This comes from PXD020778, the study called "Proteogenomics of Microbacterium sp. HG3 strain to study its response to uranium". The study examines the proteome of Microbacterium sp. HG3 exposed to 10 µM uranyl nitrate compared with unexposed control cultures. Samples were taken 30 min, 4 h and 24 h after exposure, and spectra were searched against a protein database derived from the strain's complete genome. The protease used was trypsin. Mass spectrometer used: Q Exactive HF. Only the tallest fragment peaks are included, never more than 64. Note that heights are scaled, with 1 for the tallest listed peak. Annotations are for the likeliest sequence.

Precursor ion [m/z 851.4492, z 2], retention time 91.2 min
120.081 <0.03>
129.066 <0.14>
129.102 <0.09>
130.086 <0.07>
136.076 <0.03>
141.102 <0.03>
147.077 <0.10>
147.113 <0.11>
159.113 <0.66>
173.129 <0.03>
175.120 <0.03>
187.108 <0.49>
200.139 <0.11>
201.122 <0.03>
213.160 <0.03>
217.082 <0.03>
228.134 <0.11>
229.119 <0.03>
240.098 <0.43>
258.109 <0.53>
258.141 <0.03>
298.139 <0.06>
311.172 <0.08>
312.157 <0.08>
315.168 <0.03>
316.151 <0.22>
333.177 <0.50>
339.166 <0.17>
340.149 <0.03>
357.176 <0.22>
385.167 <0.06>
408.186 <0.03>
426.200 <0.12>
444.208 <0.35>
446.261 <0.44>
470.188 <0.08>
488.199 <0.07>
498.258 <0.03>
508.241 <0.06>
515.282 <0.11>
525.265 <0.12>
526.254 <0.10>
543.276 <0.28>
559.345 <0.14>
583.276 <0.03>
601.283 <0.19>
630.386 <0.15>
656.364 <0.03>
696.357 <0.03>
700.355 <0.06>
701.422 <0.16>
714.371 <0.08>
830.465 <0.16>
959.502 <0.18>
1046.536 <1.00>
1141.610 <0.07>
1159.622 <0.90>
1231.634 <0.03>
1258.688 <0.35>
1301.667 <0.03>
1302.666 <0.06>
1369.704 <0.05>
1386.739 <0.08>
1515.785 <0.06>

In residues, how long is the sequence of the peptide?
16 amino acid residues.

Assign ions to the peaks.
147.113 [y1 +K], 333.177 [y3 +GE], 446.261 [y4 +I], 559.345 [y5 +I], 630.386 [y6 +A], 701.422 [y7 +A], 830.465 [y8 +E], 959.502 [y9 +E], 1046.536 [y10 +S], 1159.622 [y11 +I], 1258.688 [y12 +V], 1386.739 [y13 +Q], 1515.785 [y14 +E], 187.108 [b2 +SV], 316.151 [b3 +E], 444.208 [b4 +Q], 543.276 [b5 +V], 656.364 [b6 +I], 1369.704 [b13], 129.102 [y1-H2O], 130.086 [y1-NH3], 258.141 [y2-H2O], 315.168 [y3-H2O], 1141.610 [y11-H2O], 298.139 [b3-H2O], 426.200 [b4-H2O], 525.265 [b5-H2O], 526.254 [b5-NH3], 159.113 [a2], 515.282 [a5], 173.129 [int. IS-CO], 200.139 [int. QV-CO], 201.122 [int. IS], 213.160 [int. VI], 217.082 [int. SE], 228.134 [int. QV], 229.119 [int. VE], 240.098 [int. EQ-H2O], 258.109 [int. EQ], 339.166 [int. VEQ-H2O], 357.176 [int. VEQ]

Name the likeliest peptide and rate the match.
SVEQVISEEAAIIGEK
Est. probability: 99%

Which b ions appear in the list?
b2, b3, b4, b5, b6 and b13.